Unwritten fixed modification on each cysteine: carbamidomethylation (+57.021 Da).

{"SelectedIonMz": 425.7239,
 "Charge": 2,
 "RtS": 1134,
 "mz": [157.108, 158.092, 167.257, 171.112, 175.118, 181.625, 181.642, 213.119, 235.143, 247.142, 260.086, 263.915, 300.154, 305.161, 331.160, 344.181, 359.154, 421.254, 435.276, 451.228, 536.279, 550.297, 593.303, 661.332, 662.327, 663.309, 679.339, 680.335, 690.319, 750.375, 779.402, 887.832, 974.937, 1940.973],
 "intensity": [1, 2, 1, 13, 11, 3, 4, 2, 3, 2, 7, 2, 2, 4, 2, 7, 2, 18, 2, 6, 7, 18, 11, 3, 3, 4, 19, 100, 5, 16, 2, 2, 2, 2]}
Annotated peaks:
* 157.11 = y1-H2O
* 158.09 = y1-NH3
* 171.11 = b2
* 175.12 = y1
* 247.14 = int VF
* 260.09 = int SGD
* 305.16 = y2-NH3
* 359.15 = int VSGD
* 421.25 = y3
* 536.28 = y4
* 593.30 = y5
* 662.33 = y6-H2O
* 663.31 = y6-NH3
* 680.34 = y6
* 779.40 = y7
Best hit: AVSGDVFR
Estimated probability: 99%
Explained intensity: 65% | Cleavages seen: 6 of 7 | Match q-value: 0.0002 | Source protein: Vacuolar cation-transporting ATPase YPK9 (YPK9, Q12697) | Protein positions: 1129-1136 | Organism: Saccharomyces cerevisiae | Observed mass: 849.433 Da | Peptide ends: one end was not made by the enzyme

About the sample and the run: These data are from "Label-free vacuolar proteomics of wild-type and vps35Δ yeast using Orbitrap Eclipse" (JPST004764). The sample material stems from Saccharomyces cerevisiae. The sample: strain: BY4741; material: isolated vacuoles; genotype: wild type; time: stationary phase. The proteins had been digested by trypsin. Spectra from Orbitrap Eclipse, fragmentation method HCD.